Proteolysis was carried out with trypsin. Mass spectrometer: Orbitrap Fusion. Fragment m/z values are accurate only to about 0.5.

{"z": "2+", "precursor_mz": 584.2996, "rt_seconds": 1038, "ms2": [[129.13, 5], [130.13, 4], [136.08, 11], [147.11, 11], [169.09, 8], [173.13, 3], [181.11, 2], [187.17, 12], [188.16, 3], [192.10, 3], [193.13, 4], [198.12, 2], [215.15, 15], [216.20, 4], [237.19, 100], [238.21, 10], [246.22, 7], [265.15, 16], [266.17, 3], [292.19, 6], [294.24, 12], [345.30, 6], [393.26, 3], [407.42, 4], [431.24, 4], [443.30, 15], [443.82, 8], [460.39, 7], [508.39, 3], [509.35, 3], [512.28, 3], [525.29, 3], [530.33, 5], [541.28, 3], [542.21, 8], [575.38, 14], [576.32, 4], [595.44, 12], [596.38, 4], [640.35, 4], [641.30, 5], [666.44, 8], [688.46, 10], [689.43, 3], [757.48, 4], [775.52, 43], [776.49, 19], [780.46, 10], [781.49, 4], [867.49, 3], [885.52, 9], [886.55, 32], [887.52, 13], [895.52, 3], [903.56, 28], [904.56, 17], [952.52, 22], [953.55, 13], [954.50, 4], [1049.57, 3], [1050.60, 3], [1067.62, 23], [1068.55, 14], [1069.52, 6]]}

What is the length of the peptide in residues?
Number of residues: 10.

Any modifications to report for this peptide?
Nope.

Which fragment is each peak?
147.11 -> y1 +K; 246.22 -> y2 +V; 345.30 -> y3 +V; 460.39 -> y4 +D; 688.46 -> y6 +ID; 775.52 -> y7 +S; 903.56 -> y8 +Q; 265.15 -> b2 +TY; 393.26 -> b3 +Q; 129.13 -> y1-H2O; 757.48 -> y7-H2O; 885.52 -> y8-H2O; 886.55 -> y8-NH3; 1049.57 -> y9-NH3; 237.19 -> a2; 443.30 -> y4-NH3 or y8-H2O(2+); 136.08 -> Imm-Y; 689.43 -> y6 iso1; 776.49 -> y7 iso1; 887.52 -> y8-NH3 iso1; 904.56 -> y8 iso1

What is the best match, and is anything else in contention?
TYQSIDDVVK
Confidence in the match: 0.99
Other contenders: none

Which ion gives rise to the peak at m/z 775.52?
Peak m/z 775.52 -> y7: the last 7 residues (SIDDVVK), charge 1+.

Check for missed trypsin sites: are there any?
No, none.